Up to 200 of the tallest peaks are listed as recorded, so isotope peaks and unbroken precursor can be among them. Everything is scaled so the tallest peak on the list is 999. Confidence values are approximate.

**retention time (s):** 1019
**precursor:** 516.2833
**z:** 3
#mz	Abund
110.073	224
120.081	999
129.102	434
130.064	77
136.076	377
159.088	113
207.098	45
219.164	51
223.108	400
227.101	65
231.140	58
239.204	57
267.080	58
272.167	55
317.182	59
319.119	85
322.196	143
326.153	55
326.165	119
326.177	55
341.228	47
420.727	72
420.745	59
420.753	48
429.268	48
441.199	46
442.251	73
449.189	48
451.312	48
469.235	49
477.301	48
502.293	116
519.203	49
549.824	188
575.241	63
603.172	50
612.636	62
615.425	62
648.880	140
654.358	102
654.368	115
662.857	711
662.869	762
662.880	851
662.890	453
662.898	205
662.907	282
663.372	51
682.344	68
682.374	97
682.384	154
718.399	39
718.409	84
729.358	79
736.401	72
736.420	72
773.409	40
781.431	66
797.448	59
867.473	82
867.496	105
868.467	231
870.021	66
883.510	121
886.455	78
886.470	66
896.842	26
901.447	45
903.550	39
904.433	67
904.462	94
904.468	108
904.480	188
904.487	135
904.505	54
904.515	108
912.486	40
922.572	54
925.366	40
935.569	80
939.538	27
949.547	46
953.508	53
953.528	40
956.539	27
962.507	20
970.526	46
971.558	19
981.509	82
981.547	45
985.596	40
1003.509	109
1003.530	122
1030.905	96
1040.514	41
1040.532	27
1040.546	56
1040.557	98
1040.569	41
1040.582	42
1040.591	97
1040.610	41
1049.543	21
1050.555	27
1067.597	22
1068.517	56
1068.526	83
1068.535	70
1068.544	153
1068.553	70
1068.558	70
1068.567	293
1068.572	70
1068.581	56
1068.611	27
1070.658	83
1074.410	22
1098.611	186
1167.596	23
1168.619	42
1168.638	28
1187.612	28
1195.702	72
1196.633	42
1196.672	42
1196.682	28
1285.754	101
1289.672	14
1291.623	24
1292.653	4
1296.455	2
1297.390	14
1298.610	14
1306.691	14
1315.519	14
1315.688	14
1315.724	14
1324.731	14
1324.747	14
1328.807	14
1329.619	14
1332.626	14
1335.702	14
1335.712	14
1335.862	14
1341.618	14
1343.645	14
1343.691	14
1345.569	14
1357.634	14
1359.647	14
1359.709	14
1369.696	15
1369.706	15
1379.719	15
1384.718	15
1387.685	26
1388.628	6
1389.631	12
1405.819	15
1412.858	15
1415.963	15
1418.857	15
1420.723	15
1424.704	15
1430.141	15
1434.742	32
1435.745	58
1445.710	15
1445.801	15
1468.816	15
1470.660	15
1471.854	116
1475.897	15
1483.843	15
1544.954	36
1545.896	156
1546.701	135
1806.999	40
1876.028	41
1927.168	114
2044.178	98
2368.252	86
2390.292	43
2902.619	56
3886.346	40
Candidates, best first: {"KKSEAVWRLPEFG": "99%"}
Molecular formula: C72H111N19O19
Precursor error: -1.5 ppm
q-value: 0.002
From protein: HLA class II histocompatibility antigen, DO alpha chain (HLA-DOA, P06340)
Ion assignments: 120.081 (immonium F) | 662.869 (b11++) | 129.102 (b2++) | 223.108 (y2) | 549.824 (b9++) | 1098.611 (b9) | 322.196 (b6++) | 1003.530 (y8) | 1471.854 (b12) | 904.468 (y7) | 654.358 (b11-NH3++) | 718.409 (y6) | 1070.658 (a9) | 886.455 (y7-H2O) | 442.251 (internal-VWR) | 736.401 (b12++) | 1195.702 (b10) | 449.189 (y4) | 1324.731 (b11) | 1306.691 (b11-H2O)

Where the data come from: The analysed material came from Homo sapiens. Sample conditions: run type: fraction series; strain: IHW09004; material: HLA-homozygous B lymphoblastoid cells; medium: RPMI with 15% fetal bovine serum and sodium pyruvate; extract: HLA-DQ-bound peptides (SPVL3 antibody affinity eluate); fraction: RP-HPLC fraction 23. These are peptides measured without any protease digest. Run on TripleTOF 5600.